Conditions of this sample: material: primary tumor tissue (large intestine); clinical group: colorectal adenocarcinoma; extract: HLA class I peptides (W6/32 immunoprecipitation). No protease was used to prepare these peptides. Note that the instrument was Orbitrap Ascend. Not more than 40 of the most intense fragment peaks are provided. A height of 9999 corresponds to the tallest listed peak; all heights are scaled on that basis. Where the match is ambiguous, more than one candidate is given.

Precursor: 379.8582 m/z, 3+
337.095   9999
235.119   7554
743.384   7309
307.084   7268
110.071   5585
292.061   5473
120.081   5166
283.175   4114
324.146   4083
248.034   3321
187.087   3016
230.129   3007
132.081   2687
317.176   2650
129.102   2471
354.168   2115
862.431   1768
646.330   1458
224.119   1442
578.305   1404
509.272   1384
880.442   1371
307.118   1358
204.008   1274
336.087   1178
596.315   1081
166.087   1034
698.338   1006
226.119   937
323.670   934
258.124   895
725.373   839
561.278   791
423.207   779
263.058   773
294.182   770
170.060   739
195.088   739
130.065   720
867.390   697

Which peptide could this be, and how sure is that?
* AWHPHTNKF	secure, 99%

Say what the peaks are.
mz,ion
166.087,y(1)
294.182,y(2)
509.272,y(4)
646.330,y(5)
323.670,y(5)^2
743.384,y(6)
880.442,y(7)
258.124,b(2)
725.373,y(6)-H2O
862.431,y(7)-H2O
230.129,a(2)
578.305,int(PHTNK)
110.071,imm. H
120.081,imm. F

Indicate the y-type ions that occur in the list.
y1, y2, y4, y5, y6 and y7.

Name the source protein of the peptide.
Aladin (AAAS, Q9NRG9), residues 158 to 166.

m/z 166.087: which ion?
The ion y(1) gives the peak at m/z 166.087; it corresponds to the last residue (F), charge 1+.

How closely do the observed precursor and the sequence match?
With a calculated m/z of 379.8578, the error comes to +1.1 ppm.